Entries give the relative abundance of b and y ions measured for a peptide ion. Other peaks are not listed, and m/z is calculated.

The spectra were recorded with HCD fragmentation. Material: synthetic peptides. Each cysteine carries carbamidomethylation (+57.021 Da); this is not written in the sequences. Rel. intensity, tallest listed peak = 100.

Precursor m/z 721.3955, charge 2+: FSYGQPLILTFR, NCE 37
175.119	11	y1+
235.108	10	b2+
322.187	4	y2+
423.235	9	y3+
430.274	1	y7++
455.193	3	b4+
536.319	16	y4+
649.403	12	y5+
762.487	7	y6+
859.540	100	y7+
987.599	5	y8+
1044.620	21	y9+
1207.683	7	y10+
1294.715	3	y11+

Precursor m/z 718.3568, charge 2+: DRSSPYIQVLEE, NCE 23
148.060	9	y1+
272.135	1	b2+
277.103	28	y2+
390.187	27	y3+
410.203	9	b7++
446.199	9	b4+
474.233	40	b8++
489.255	11	y4+
523.767	100	b9++
580.309	37	b10++
617.314	14	y5+
644.830	23	b11++
706.315	10	b6+
730.398	2	y6+
819.400	27	b7+
947.458	31	b8+
990.514	2	y8+
1046.526	41	b9+
1159.611	26	b10+
1288.653	3	b11+

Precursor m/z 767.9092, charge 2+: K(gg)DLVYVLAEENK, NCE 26
147.113	4	y1+
261.156	15	y2+
358.172	35	b2+
390.198	12	y3+
471.256	37	b3+
519.241	20	y4+
570.325	67	b4+
590.278	38	y5+
703.362	51	y6+
733.388	24	b5+
802.430	38	y7+
832.456	28	b6+
945.540	21	b7+
965.494	100	y8+
1016.578	10	b8+
1064.562	40	y9+
1145.620	7	b9+
1177.646	36	y10+
1274.663	6	b10+
1292.673	12	y11+
1388.706	2	b11+

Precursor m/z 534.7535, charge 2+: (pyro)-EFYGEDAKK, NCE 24
147.113	20	y1+
259.108	5	b2+
275.208	6	y2+
324.172	7	y6++
346.245	18	y3+
405.703	100	y7++
422.171	20	b3+
461.272	31	y4+
479.193	14	b4+
590.314	13	y5+
608.235	7	b5+
647.336	90	y6+
723.262	10	b6+
794.299	5	b7+
810.399	16	y7+

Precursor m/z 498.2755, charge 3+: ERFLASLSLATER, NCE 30
175.119	10	y1+
304.162	4	y2+
338.685	5	y6++
352.690	4	b6++
395.227	3	y7++
405.209	34	y3+
452.748	5	b8++
476.246	100	y4+
546.303	8	b4+
589.330	43	y5+
617.341	19	b5+
676.362	70	y6+
704.373	50	b6+
789.446	13	y7+
817.457	21	b7+
876.479	4	y8+
904.489	20	b8+

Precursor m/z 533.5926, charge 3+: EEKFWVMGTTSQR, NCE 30
175.119	10	y1+
246.132	2	y4++
296.656	2	y5++
303.178	4	y2+
390.210	19	y3+
390.687	3	y7++
410.205	2	b6++
475.726	1	b7++
491.257	30	y4+
592.305	19	y5+
649.326	100	y6+
670.843	2	y11++
720.335	13	b5+
780.367	47	y7+
819.404	16	b6+
879.435	2	y8+
950.444	1	b7+

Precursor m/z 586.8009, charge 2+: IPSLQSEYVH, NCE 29
156.077	23	y1+
211.144	6	b2+
255.145	2	y2+
298.176	4	b3+
411.260	1	b4+
418.208	3	y3+
530.259	100	y9++
539.319	2	b5+
547.251	4	y4+
634.283	10	y5+
755.393	4	b7+
762.342	8	y6+
875.426	10	y7+
918.457	2	b8+
962.458	24	y8+
1017.525	4	b9+
1059.510	15	y9+

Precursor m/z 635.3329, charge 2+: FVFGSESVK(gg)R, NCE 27
175.119	6	y1+
247.144	54	b2+
394.213	6	b3+
410.220	5	y6++
417.257	7	y2+
438.730	4	y7++
451.234	3	b4+
512.265	95	y8++
516.325	6	y3+
538.266	2	b5+
561.799	8	y9++
603.357	22	y4+
667.309	1	b6+
732.400	16	y5+
819.432	20	y6+
876.453	59	y7+
1023.522	100	y8+
1095.547	1	b9+
1122.590	2	y9+

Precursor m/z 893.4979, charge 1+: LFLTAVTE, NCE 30
148.060	3	y1+
249.108	48	y2+
261.160	100	b2+
348.177	10	y3+
374.244	23	b3+
475.292	26	b4+
520.261	4	y5+
546.329	37	b5+
633.345	5	y6+
645.397	14	b6+

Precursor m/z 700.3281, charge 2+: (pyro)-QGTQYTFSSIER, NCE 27
270.108	8	b3+
304.162	13	y2+
398.167	55	b4+
417.246	7	y3+
504.278	20	y4+
561.230	25	b5+
565.777	3	y9++
591.310	50	y5+
662.278	15	b6+
738.378	62	y6+
839.426	100	y7+
1002.489	52	y8+

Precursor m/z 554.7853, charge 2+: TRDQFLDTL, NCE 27
132.102	28	y1+
233.150	65	y2+
258.156	4	b2+
324.659	6	b5++
348.177	9	y3+
373.183	4	b3+
381.201	7	b6++
438.714	13	b7++
461.261	2	y4+
489.238	43	b8++
501.242	18	b4+
608.329	1	y5+
648.310	60	b5+
761.394	84	b6+
876.421	100	b7+
977.469	35	b8+

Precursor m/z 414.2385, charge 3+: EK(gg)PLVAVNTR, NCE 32
175.119	13	y1+
245.143	2	y4++
276.167	9	y2+
372.188	24	b2+
390.210	60	y3+
489.278	55	y4+
560.315	100	y5+
582.325	21	b4+
659.383	13	y6+
681.393	9	b5+
752.430	6	b6+
772.468	2	y7+

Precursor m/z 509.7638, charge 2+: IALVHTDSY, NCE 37
182.081	41	y1+
185.128	70	b2+
269.113	22	y2+
298.213	10	b3+
397.281	1	b4+
485.188	4	y4+
534.340	4	b5+
622.247	100	y5+
721.315	17	y6+
750.414	5	b7+
834.399	19	y7+
837.446	2	b8+
905.436	29	y8+